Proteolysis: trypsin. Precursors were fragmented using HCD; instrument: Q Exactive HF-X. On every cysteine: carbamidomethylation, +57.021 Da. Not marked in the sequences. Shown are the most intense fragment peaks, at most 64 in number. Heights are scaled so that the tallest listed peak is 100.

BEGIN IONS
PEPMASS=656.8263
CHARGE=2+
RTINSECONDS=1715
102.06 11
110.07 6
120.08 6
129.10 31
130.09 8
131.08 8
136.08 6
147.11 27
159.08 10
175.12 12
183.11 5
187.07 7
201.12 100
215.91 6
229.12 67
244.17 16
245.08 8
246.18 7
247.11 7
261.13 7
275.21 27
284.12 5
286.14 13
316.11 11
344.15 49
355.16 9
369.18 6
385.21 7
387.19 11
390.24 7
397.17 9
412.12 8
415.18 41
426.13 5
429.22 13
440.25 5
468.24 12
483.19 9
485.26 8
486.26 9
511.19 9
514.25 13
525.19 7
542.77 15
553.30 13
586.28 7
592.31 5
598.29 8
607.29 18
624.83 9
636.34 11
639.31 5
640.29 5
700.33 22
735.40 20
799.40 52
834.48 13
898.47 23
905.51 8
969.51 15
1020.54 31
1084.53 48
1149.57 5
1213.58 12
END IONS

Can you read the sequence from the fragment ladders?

The precursor ion at m/z 656.8263 carries charge 2+, so its neutral mass is 1311.638 Da.

Here is the y series, read from the C-terminus and starting from water plus a proton (19.018):
y1 147.11: +128.09 = K
y2 275.21: +128.10 = K
y3 390.24: +115.03 = D
y4 553.30: +163.06 = Y
y5 700.33: +147.03 = M(+15.99)
y6 799.40: +99.07 = V
y7 898.47: +99.07 = V
y8 969.51: +71.04 = A
y9 1084.53: +115.02 = D
y10 1213.58: +129.05 = E
From the final y ion to the full peptide (MH+): 99.07 = V

b ladder, read from the N-terminal end, beginning with a proton (1.007):
b2 229.12: +228.11 = a gap that could be D + L/I, or E + V, or M + P
b3 344.15: +115.03 = D
b4 415.18: +71.03 = A
b5 514.25: +99.07 = V

The assignment is VEDAVVM(ox)YDKK, and calculation gives its mass as 1311.638 Da.

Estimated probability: 99%
Labelled peaks:
m/z 147.11: y1
m/z 275.21: y2
m/z 390.24: y3
m/z 553.30: y4
m/z 700.33: y5
m/z 799.40: y6
m/z 898.47: y7
m/z 969.51: y8
m/z 485.26: y8++
m/z 1084.53: y9
m/z 542.77: y9++
m/z 1213.58: y10
m/z 607.29: y10++
m/z 229.12: b2
m/z 344.15: b3
m/z 415.18: b4
m/z 514.25: b5
m/z 129.10: y1-H2O
m/z 130.09: y1-NH3
m/z 636.34: y5-CH4SO
m/z 735.40: y6-CH4SO
m/z 834.48: y7-CH4SO
m/z 905.51: y8-CH4SO
m/z 1020.54: y9-CH4SO
m/z 598.29: y10-H2O++
m/z 201.12: a2
m/z 387.19: a4
m/z 486.26: a5
m/z 624.83: precursor-CH4SO++
m/z 159.08: int DA-CO
m/z 187.07: int DA
m/z 245.08: int ED
m/z 247.11: int VM(ox)
m/z 286.14: int DAV
m/z 316.11: int EDA
m/z 385.21: int DAVV
m/z 426.13: int M(ox)YD
m/z 102.06: imm. E
m/z 136.08: imm. Y